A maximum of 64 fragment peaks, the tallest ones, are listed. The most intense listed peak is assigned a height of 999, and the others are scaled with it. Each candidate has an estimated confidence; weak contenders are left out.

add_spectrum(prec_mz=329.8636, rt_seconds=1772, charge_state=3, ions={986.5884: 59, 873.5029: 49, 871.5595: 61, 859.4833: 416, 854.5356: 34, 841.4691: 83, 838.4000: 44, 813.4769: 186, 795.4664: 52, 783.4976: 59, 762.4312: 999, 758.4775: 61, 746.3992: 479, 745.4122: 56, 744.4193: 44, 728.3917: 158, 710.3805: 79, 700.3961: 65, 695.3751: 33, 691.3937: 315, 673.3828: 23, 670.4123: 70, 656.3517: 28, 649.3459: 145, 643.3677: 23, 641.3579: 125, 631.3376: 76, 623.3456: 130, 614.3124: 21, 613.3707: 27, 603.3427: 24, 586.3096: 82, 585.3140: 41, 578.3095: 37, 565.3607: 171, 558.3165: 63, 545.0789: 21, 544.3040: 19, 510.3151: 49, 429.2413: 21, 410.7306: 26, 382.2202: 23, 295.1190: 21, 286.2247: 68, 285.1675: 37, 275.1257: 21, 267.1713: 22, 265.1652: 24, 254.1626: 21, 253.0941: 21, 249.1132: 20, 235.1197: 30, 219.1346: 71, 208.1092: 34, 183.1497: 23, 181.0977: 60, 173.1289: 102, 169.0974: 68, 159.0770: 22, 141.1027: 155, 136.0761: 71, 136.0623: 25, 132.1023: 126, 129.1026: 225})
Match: KPAGRKMSL
Probability correct: 99%
Calculated mass: 986.5695 Da; Precursor mass error: -0.6 ppm; Explained intensity: 41%; Source protein: snRNA-activating protein complex subunit 1 (SNAPC1, Q16533); Protein positions: 314-322; Taxon: Homo sapiens; Precursor neutral mass: 986.569 Da; Order not shown by the fragments: G4-R5, K6-M7
Peak identities: 132.1023 (y(1)), 169.0974 (b(4)-NH3 2+), 219.1346 (y(2)), 285.1675 (int(AGR)), 382.2202 (int(PAGR)), 510.3151 (b(5)), 641.3579 (int(PAGRKM)), 673.3828 (y(6)-H2O), 691.3937 (y(6)), 744.4193 (y(7)-H2O), 762.4312 (y(7)), 841.4691 (y(8)-H2O), 859.4833 (y(8))

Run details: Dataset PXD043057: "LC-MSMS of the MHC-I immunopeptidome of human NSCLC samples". Species of origin: Homo sapiens. The sample: material: lung tumor tissue; clinical group: non-small cell lung carcinoma; extract: MHC class I immunoprecipitation (W6/32), eluted peptides. Proteolytic digestion was not part of the sample preparation. Instrument: orbitrap.